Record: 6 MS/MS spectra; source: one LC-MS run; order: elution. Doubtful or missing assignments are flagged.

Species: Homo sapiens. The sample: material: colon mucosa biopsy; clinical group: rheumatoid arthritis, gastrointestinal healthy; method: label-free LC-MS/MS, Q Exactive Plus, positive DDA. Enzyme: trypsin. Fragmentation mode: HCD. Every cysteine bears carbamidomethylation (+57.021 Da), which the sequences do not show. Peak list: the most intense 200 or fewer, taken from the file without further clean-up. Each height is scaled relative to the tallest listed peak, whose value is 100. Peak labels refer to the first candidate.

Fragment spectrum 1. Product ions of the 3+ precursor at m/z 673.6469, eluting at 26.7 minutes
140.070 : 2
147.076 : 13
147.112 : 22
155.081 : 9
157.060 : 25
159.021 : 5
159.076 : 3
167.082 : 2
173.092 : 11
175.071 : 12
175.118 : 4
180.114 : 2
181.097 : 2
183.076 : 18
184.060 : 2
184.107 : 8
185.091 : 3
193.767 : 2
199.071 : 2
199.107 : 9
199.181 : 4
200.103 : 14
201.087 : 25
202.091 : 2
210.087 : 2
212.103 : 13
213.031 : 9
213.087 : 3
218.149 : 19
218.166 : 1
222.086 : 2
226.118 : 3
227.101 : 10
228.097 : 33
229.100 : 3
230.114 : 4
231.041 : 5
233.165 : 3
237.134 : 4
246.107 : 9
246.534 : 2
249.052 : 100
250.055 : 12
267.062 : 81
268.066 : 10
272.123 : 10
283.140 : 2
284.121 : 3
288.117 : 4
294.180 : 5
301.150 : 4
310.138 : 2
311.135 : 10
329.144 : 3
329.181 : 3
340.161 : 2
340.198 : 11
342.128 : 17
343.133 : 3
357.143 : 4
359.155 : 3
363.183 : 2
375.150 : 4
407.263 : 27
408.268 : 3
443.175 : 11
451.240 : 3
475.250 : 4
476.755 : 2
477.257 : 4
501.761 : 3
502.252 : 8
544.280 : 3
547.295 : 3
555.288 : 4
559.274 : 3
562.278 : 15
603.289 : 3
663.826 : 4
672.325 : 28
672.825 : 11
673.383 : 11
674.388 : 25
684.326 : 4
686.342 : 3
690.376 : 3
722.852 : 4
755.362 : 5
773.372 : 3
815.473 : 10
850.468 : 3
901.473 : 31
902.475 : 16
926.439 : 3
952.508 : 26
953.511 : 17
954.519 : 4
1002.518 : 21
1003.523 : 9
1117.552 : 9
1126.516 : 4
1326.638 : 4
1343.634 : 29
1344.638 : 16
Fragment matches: y1 +K = 147.112, y2 +A = 218.149, y5 +GAE = 475.250, y6 +S = 562.278, y7 +K = 690.376, y9 +PN = 901.473, y9^2+ = 451.240, y10 +T = 1002.518, y10^2+ = 501.761, y11 +D = 1117.552, y11^2+ = 559.274, y13 +PE = 1343.634, y14^2+ +T = 722.852, b2 +SS = 175.071, b3 +A = 246.107, b4 +E = 375.150, y3-H2O = 329.181, b2-H2O = 157.060, b3-H2O = 228.097, b4-H2O = 357.143, a2 = 147.076, int AEA = 272.123, int AQT-H2O = 283.140, int SAE = 288.117, int AQT = 301.150, int EAQ-H2O = 311.135, int EAQ = 329.144, int PNK = 340.198, int PED = 342.128, int SAEA = 359.155, int TPED = 443.175, int PNKSGA = 555.288, b3-H2O iso1 = 229.100, int PED iso1 = 343.133, y9 iso1 = 902.475, y10 iso1 = 1003.523, y13 iso1 = 1344.638
Possible peptides:
1. SSAEAQTPEDTPNKSGAEAK isolated at M+1	fairly confident, 85%
Mods: none | Explained intensity: 39% | Cleavages seen: 13 of 19 | Taxon: Homo sapiens | Precursor neutral mass: 2017.919 Da (M+1 peak)

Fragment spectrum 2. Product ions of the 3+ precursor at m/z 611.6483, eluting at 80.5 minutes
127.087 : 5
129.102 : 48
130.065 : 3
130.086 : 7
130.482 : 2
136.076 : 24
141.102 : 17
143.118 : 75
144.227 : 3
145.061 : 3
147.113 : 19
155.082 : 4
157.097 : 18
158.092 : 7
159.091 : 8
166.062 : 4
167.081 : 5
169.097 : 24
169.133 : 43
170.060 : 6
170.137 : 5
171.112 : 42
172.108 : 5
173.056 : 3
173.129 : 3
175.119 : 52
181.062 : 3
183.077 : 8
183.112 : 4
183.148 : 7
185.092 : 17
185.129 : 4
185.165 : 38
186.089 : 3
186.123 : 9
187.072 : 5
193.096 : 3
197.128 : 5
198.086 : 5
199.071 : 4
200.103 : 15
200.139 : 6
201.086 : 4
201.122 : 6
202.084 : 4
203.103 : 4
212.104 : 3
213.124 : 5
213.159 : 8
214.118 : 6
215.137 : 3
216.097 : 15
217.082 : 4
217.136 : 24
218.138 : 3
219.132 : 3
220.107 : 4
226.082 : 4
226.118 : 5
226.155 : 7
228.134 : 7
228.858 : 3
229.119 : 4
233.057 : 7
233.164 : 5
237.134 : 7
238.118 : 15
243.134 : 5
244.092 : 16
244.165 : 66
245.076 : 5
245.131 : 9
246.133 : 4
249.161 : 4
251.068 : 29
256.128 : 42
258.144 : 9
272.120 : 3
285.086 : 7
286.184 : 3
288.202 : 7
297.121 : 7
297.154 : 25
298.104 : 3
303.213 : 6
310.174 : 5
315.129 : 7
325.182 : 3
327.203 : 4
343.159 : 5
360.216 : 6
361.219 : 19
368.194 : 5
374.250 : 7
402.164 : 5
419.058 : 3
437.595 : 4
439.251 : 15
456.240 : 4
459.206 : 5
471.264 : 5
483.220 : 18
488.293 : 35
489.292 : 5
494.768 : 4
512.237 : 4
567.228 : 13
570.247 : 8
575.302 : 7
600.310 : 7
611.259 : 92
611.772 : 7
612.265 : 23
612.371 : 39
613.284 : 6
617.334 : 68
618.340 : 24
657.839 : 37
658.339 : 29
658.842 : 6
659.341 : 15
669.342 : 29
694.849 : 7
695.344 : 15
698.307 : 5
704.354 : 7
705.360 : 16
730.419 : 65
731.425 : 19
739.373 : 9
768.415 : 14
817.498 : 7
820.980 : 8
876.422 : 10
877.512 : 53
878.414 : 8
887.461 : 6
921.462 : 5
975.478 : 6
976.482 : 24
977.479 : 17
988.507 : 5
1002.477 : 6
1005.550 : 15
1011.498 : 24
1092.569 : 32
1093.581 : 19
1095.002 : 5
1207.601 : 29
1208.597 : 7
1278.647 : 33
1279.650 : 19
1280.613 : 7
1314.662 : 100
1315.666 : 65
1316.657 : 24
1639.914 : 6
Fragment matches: y1 +R = 175.119, y2 +K = 303.213, y3 +A = 374.250, y4 +N = 488.293, y5 +E = 617.334, y6 +L = 730.419, y7^2+ +F = 439.251, y8 +Q = 1005.550, y9 +S = 1092.569, y10 +D = 1207.601, y11 +A = 1278.647, y13^2+ +AQ = 739.373, b2 +GL = 171.112, b3 +S = 258.144, y1-NH3 = 158.092, y2-NH3 = 286.184, y4-NH3 = 471.264, y5-NH3 = 600.310, y8-NH3 = 988.507, y8-NH3^2+ = 494.768, y12-H2O^2+ = 694.849, y12-NH3^2+ = 695.344, a2 = 143.118, int SPA-H2O = 238.118, int SPA = 256.128, int PAQ = 297.154, int QAD = 315.129, int PAQA = 368.194, int QADS = 402.164, int PAQAD = 483.220, int PAQADS = 570.247, y5 iso1 = 618.340, y6 iso1 = 731.425, y9 iso1 = 1093.581, y10 iso1 = 1208.597, y11 iso1 = 1279.650
Possible peptides:
1. GLSPAQADSQFLENAKR isolated at M+1	fairly confident, 90%
Mods: none | Explained intensity: 34% | Cleavages seen: 14 of 16 | Taxon: Homo sapiens | Precursor neutral mass: 1831.923 Da (M+1 peak)

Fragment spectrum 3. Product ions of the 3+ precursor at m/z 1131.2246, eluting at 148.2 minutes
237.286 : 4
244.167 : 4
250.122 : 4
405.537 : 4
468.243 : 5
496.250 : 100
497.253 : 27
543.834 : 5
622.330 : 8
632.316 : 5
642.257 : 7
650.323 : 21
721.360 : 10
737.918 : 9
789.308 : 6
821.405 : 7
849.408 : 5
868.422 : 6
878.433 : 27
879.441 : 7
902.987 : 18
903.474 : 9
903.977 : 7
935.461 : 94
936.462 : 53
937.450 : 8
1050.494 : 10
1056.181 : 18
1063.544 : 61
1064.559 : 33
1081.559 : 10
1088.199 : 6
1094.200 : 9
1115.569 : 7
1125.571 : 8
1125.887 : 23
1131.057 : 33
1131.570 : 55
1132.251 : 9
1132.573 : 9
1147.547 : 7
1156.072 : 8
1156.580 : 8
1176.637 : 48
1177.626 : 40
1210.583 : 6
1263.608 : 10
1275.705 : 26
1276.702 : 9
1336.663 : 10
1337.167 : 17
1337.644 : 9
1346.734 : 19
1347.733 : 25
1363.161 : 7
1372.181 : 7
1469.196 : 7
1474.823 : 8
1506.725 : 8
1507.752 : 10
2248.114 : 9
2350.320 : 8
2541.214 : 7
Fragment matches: y4 = 496.250, y7 +PLD = 821.405, y8 +G = 878.433, y9 +G = 935.461, y10 +K = 1063.544, y11 +L = 1176.637, y12 +V = 1275.705, y13 +A = 1346.734, y14 +K = 1474.823, y14^2+ = 737.918, y17^2+ +SQD = 902.987, y21^2+ = 1156.072, b6 = 650.323, b7 +A = 721.360, b8 +F = 868.422, b10 +NV = 1081.559, b11 +E = 1210.583, y21-NH3^2+ = 1147.547, y25-NH3^2+ = 1363.161, b6-H2O = 632.316, a6 = 622.330, y4 iso1 = 497.253, y8 iso1 = 879.441, y9 iso1 = 936.462, y21^2+ iso1 = 1156.580, y12 iso1 = 1276.702, y13 iso1 = 1347.733
Possible peptides:
1. ILNN(deam)GHAFNVEFDDSQDKAVLKGGPLDGTYR	fairly confident, 85%
2. ILN(deam)NGHAFNVEFDDSQDKAVLKGGPLDGTYR	doubtful, 15%
Too few site-determining ions to place the modification firmly.
Mods: deamidation on N4 | Explained intensity: 60% | Cleavages seen: 15 of 30 | Taxon: Homo sapiens | Precursor neutral mass: 3390.652 Da

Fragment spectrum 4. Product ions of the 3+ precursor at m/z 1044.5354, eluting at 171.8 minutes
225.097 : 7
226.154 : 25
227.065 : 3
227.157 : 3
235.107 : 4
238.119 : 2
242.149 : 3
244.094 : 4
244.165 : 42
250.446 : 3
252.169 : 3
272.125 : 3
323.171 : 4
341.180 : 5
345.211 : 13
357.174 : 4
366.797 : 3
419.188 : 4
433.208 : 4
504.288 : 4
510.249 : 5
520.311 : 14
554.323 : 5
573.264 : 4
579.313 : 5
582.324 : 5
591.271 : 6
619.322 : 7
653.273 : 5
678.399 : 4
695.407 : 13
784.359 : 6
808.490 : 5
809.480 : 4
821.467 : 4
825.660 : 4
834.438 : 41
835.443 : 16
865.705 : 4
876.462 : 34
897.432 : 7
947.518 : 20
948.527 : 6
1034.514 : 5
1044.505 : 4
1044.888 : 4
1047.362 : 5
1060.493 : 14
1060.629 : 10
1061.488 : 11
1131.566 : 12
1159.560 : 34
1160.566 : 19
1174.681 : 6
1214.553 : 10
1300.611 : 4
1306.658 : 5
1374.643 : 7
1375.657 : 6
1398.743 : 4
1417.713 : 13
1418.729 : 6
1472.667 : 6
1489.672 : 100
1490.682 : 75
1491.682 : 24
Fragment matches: y2 +PK = 244.165, y3 +T = 345.211, y5 +YA = 579.313, y8 +GPT = 834.438, y9 +L = 947.518, y15^2+ = 821.467, b2 +AY = 235.107, b4 +LR = 504.288, b5 +D = 619.322, b7 +FM = 897.432, b8 +Y = 1060.493, b9 +V = 1159.560, b11 +SQ = 1374.643, b12 +D = 1489.672, y2-H2O = 226.154, y13-H2O = 1398.743, b12-NH3 = 1472.667, a9 = 1131.566, int QL = 242.149, int QD = 244.094, int DPK = 341.180, int DQL = 357.174, int PTYA = 433.208, int PKDQL = 582.324, int PKDQLL = 695.407, y2-H2O iso1 = 227.157, y8 iso1 = 835.443, y9 iso1 = 948.527, b8 iso1 = 1061.488, b9 iso1 = 1160.566, b11 iso1 = 1375.657, b12 iso1 = 1490.682, b12 iso2 = 1491.682
Possible peptides:
1. AYLRDFMYVSQDPKDQLLLGPTYATPK isolated at M+1	fairly confident, 90%
Mods: none | Explained intensity: 73% | Cleavages seen: 13 of 26 | Taxon: Homo sapiens | Precursor neutral mass: 3130.584 Da (M+1 peak)

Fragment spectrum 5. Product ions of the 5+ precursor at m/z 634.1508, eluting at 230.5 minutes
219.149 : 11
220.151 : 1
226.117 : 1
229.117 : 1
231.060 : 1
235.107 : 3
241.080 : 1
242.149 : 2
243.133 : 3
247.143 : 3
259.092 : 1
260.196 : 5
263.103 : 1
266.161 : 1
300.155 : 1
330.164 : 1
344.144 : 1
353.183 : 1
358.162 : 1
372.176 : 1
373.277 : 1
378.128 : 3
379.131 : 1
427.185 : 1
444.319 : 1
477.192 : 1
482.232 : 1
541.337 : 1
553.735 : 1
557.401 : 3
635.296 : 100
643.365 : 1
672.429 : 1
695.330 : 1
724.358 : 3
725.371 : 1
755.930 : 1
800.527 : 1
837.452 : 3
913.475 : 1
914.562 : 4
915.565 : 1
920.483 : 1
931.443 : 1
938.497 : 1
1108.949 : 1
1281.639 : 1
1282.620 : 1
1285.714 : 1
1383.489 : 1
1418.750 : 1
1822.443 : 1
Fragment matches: y2 +LK = 260.196, y3 +L = 373.277, y4 +A = 444.319, y5 +L = 557.401, y6 +D = 672.429, y7 +K = 800.527, y8 +N = 914.562, y11 +EEL = 1285.714, y11^2+ = 643.365, b2 +VF = 247.143, b4 +DD = 477.192, a2 = 219.149, int DL = 229.117, int DD = 231.060, int FD-CO = 235.107, int EE-H2O = 241.080, int IQ = 242.149, int LE = 243.133, int EE = 259.092, int FD = 263.103, int HK = 266.161, int DLA = 300.155, int DLT = 330.164, int DDL = 344.144, int DLE = 358.162, int IEE = 372.176, int FDD = 378.128, int HKTD = 482.232, a2 iso1 = 220.151, int FDD iso1 = 379.131, y8 iso1 = 915.565
Possible peptides:
1. VFDDLTLHKTDLEIQIEELNKDLALLK	fairly confident, 90%
Mods: none | Explained intensity: 32% | Cleavages seen: 10 of 26 | Taxon: Homo sapiens | Precursor neutral mass: 3165.718 Da

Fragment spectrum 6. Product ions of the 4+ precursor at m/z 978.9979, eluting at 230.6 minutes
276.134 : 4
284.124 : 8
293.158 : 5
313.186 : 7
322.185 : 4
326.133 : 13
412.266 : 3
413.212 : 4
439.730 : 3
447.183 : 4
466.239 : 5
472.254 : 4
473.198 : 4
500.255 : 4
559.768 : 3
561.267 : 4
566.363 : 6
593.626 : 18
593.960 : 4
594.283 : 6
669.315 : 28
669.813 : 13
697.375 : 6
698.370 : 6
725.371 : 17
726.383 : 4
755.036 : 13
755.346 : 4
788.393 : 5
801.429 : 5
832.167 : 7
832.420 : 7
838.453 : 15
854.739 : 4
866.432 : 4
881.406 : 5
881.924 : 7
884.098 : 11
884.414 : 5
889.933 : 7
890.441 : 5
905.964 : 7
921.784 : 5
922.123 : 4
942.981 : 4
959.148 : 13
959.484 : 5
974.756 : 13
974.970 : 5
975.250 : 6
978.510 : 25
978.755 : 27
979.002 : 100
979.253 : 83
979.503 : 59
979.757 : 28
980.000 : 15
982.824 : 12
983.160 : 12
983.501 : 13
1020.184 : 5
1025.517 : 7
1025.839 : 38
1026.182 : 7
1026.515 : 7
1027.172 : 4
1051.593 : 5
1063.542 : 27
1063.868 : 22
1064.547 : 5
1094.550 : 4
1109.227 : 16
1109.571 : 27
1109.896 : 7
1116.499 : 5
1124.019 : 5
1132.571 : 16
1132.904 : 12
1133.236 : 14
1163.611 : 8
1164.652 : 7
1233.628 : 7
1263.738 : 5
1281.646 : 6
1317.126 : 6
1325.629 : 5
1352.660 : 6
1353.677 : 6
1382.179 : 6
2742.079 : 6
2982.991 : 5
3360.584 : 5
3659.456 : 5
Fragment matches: y3 +YQR = 466.239, y8^2+ = 561.267, y10^2+ +SE = 669.315, y14^2+ = 889.933, y14^3+ = 593.626, y19^3+ = 755.346, y23^2+ = 1325.629, y23^3+ = 884.098, y24^2+ +I = 1382.179, y24^3+ = 921.784, y27^3+ +QAL = 1025.839, y28^3+ +I = 1063.542, y29^3+ +H = 1109.227, b3 +FGA = 276.134, b7 = 725.371, b8 +I = 838.453, b12 = 1263.738, y14-NH3^2+ = 881.406, y19-NH3^2+ = 1124.019, y23-NH3^2+ = 1317.126, b5-NH3 = 500.255, a7 = 697.375, precursor-NH3^4+ = 974.756, precursor^4+ = 979.002, int AQL = 313.186, y14^3+ iso1 = 593.960, y10^2+ iso1 = 669.813, y14^2+ iso1 = 890.441, y24^3+ iso1 = 922.123, precursor^4+ iso1 = 979.253, precursor^4+ iso2 = 979.503, precursor^4+ iso3 = 979.757, y28^3+ iso1 = 1063.868, y29^3+ iso1 = 1109.571, y29^3+ iso2 = 1109.896
Possible peptides:
1. FGAQLAHIQALISGIEAQ(deam)LGDVRADSERQNQEYQR	leaning, 70%
2. FGAQLAHIQALISGIEAQLGDVRADSERQNQEYQR isolated at M+1	doubtful, 20%
Taxon: Homo sapiens | Precursor neutral mass: 3911.962 Da